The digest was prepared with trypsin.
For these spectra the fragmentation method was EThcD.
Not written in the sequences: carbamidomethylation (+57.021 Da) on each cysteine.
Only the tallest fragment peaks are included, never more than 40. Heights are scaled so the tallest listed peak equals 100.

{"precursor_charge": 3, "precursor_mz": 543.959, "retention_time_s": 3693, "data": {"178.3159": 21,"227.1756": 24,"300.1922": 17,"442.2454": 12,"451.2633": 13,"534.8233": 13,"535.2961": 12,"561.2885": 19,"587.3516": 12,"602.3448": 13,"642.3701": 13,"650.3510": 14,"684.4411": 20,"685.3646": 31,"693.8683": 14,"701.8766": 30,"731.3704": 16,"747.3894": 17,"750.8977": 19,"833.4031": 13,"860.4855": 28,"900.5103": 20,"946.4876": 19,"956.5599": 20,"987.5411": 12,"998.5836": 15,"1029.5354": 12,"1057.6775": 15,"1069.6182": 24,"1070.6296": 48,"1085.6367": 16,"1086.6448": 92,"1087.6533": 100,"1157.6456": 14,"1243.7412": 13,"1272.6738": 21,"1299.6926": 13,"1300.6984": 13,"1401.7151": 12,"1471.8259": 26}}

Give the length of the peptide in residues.
It has 15 residues.

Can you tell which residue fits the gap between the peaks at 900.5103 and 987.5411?
The separation is 87.0308, consistent with serine (S) at residue mass 87.0320.

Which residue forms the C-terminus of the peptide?
Lysine, i.e. K.

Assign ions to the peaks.
y5 (561.2885) | y7 (747.3894) | z7 (731.3704) | z10 (1029.5354) | z13²⁺ (685.3646) | b8²⁺ (442.2454) | b10²⁺ (535.2961) | c5 (602.3448) | c8 (900.5103) | c9 (987.5411) | c11 (1157.6456) | c12 (1272.6738) | c13 (1401.7151) | c14²⁺ (750.8977)

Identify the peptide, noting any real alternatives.
LMRPSGLQSVADEVK
Match confidence: 0.99
Also possible: none close

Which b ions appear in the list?
b8 and b10.

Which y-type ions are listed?
y5 and y7.

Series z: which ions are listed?
z7, z10 and z13.

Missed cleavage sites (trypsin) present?
No site was missed.